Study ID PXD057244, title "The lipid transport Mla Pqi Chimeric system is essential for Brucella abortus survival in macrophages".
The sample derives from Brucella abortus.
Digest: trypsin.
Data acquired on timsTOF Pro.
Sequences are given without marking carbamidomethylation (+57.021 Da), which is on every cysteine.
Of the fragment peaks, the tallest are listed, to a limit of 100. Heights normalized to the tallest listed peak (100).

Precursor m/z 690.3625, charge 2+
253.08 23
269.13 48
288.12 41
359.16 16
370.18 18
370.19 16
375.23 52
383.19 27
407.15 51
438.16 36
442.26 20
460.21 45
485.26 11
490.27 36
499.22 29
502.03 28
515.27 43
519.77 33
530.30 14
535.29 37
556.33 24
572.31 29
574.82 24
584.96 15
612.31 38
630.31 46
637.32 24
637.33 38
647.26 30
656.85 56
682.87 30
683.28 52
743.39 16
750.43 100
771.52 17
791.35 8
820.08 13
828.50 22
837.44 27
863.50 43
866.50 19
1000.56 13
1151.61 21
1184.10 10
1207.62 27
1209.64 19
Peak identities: 375.23 y3+ +SLR | 637.33 y5+ +FD | 750.43 y6+ +L | 863.50 y7+ +I | 1207.62 y11+ | 359.16 b4+ | 460.21 b5+ +T | 630.31 b7+ +GI | 743.39 b8+ +L | 499.22 b6-H2O+ | 288.12 TGE internal
Best candidate: ATGETGILFDSLR
Confidence: secure, 99%
PTMs: none
Elemental formula: C60H98N16O21
Calculated mass: 1378.7092 Da
Bond coverage: 7 of 12
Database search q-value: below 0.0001
Protein: RES domain-containing protein (BruAb2_0910, Q576Y7)
Precursor neutral mass: 1378.710 Da